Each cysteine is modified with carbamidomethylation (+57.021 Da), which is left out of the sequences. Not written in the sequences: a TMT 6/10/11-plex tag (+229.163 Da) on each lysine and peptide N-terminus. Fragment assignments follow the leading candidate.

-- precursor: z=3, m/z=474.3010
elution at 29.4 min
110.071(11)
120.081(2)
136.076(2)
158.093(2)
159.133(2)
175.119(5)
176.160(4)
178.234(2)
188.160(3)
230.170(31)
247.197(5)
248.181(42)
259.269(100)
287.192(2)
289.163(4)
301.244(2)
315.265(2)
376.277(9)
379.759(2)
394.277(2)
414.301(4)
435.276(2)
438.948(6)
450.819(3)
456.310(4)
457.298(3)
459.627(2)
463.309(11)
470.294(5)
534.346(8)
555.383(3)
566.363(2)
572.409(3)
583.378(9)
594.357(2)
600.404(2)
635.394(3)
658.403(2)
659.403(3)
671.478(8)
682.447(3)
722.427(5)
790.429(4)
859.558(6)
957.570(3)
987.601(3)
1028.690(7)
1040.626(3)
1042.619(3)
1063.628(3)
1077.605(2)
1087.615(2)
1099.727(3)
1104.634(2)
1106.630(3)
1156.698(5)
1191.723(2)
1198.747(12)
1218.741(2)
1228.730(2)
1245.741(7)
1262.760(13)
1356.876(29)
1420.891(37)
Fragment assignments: 376.277 [y1+ +K] | 463.309 [y2+ +S] | 534.346 [y3+ +A] | 635.394 [y4+ +T] | 722.427 [y5+ +S] | 600.404 [b3+ +RTL] | 470.294 [b2-NH3+] | 583.378 [b3-NH3+] | 682.447 [b4-NH3+] | 435.276 [b6-H2O++] | 572.409 [a3+] | 1420.891 [prec+] | 230.170 [whole tag]
ID: RTLVSTASK
Match confidence: very likely
Alternative assignments: none
Formula: C56[13C]8H115N15[15N]2O18 | Calculated mass: 1419.8815 Da | Precursor mass error: -0.2 ppm | Matched intensity: 27% | Protein match: D-alanyl-D-alanine carboxypeptidase DacB (dacB, P35150) | Residues: 229-237 | Measured neutral mass: 1419.881 Da | Residues the ladder does not order: R1-L3

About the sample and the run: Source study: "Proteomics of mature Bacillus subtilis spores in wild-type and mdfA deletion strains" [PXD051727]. The sample was taken from Bacillus subtilis PY79. Experimental condition: strain: PY79; material: mature spores; extract: high pH reversed-phase peptide fraction; fraction: 7. Peptides were generated by digestion with trypsin. MS used: Orbitrap Fusion.